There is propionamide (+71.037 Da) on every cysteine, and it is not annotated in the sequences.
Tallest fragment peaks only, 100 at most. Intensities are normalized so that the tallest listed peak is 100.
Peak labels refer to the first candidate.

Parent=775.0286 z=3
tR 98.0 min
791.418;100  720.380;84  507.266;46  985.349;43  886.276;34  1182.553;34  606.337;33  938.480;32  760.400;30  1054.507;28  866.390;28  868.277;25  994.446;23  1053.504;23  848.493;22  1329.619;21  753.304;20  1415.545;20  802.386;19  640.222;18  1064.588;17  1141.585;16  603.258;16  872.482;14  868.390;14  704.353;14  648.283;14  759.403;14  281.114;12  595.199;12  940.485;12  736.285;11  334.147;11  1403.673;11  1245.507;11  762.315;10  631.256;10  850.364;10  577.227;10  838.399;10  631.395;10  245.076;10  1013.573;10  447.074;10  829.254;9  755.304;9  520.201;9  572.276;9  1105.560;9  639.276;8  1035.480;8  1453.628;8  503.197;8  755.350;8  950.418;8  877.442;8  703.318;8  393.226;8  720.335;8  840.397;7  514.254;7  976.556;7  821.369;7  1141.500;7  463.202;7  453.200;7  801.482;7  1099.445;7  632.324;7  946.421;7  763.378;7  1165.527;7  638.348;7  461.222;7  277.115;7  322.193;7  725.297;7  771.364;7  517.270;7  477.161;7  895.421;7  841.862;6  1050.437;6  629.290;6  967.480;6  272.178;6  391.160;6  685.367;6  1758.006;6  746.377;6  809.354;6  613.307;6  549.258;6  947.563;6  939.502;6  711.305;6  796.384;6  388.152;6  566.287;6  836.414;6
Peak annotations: y2 322.193 | y3 393.226 | internal GMNC 477.161 | y4 507.266 | internal QFED 520.201 | y5 606.337 | b5 640.222 | y12-18^2 720.335 | y6 720.380 | b6-17 736.285 | b6 753.304 | y7 791.418 | a7 838.399 | b7 866.390 | y8 938.480 | b8 994.446 | y9 1053.504 | y9+i 1054.507 | y10-17 1165.527 | y10 1182.553 | y11 1329.619
Putative IDs:
#1 YGMNCLIQFEDFANVNAFR [firm]
Mods: only the fixed ones
Formula: C104H151N27O30S2
Mass error: +3.4 ppm
Explained intensity: 41%
Cleavages seen: 13 of 18
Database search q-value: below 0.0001
Source protein: NADP-dependent malic enzyme (ME1, P48163)
Residues the ladder does not order: Y1-C5, F18-R19

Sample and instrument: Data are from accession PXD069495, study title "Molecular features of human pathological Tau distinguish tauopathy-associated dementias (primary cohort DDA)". Derived from Homo sapiens. Sample details: material: cerebral cortex; clinical group: Alzheimer disease; extract: sarkosyl-insoluble fraction. The digest was prepared with trypsin. Measured on timsTOF Pro.